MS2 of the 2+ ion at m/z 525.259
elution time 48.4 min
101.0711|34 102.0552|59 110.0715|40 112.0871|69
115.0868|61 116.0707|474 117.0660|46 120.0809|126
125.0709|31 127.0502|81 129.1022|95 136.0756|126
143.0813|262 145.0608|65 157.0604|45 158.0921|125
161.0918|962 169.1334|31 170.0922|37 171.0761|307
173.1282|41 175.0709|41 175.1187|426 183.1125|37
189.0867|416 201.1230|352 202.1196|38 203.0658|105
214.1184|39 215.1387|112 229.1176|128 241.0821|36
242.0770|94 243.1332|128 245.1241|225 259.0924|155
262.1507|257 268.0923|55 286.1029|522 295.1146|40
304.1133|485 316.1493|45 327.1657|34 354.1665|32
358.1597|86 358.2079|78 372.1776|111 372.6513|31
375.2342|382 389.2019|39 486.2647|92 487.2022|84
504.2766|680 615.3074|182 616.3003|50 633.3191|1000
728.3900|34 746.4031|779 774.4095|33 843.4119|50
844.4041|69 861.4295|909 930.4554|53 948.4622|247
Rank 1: TSDLEEISR - 0.99
PTMs: none
Formula: C42H72N12O19
Explained intensity: 83%
Backbone bonds with an ion: 8 of 8
Termini: one end was not made by the enzyme
Order not fixed by the main ion series: none
Marked peaks:
101.0711|34[none] 102.0552|59[imm(E)] 110.0715|40[none] 112.0871|69[imm(R-NH3)]
115.0868|61[none] 116.0707|474[none] 117.0660|46[none] 120.0809|126[none]
125.0709|31[none] 127.0502|81[none] 129.1022|95[none] 136.0756|126[none]
143.0813|262[none] 145.0608|65[none] 157.0604|45[none] 158.0921|125[y1-NH3]
161.0918|962[a2] 169.1334|31[none] 170.0922|37[none] 171.0761|307[b2-H2O]
173.1282|41[int IS-CO] 175.0709|41[int SD-CO] 175.1187|426[y1] 183.1125|37[int IS-H2O]
189.0867|416[b2] 201.1230|352[int IS] 202.1196|38[none] 203.0658|105[int SD]
214.1184|39[none] 215.1387|112[int LE-CO] 229.1176|128[int DL] 241.0821|36[int EE-H2O]
242.0770|94[none] 243.1332|128[int LE] 245.1241|225[y2-NH3] 259.0924|155[int EE]
262.1507|257[y2] 268.0923|55[none] 286.1029|522[b3-H2O] 295.1146|40[none]
304.1133|485[b3] 316.1493|45[int SDL] 327.1657|34[none] 354.1665|32[int LEE-H2O]
358.1597|86[int DLE] 358.2079|78[y3-NH3] 372.1776|111[int LEE] 372.6513|31[none]
375.2342|382[y3] 389.2019|39[none] 486.2647|92[y4-H2O] 487.2022|84[int DLEE]
504.2766|680[y4] 615.3074|182[y5-H2O] 616.3003|50[none] 633.3191|1000[y5]
728.3900|34[y6-H2O] 746.4031|779[y6] 774.4095|33[none] 843.4119|50[y7-H2O]
844.4041|69[y7-NH3] 861.4295|909[y7] 930.4554|53[y8-H2O] 948.4622|247[y8]

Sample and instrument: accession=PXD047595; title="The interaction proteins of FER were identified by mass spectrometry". The origin of the sample is Arabidopsis thaliana. Sample details: genotype: FER-GFP transgenic; treatment: FER-GFP pull-down. Digestion of the proteins employed trypsin. These are HCD spectra acquired on Q Exactive Plus.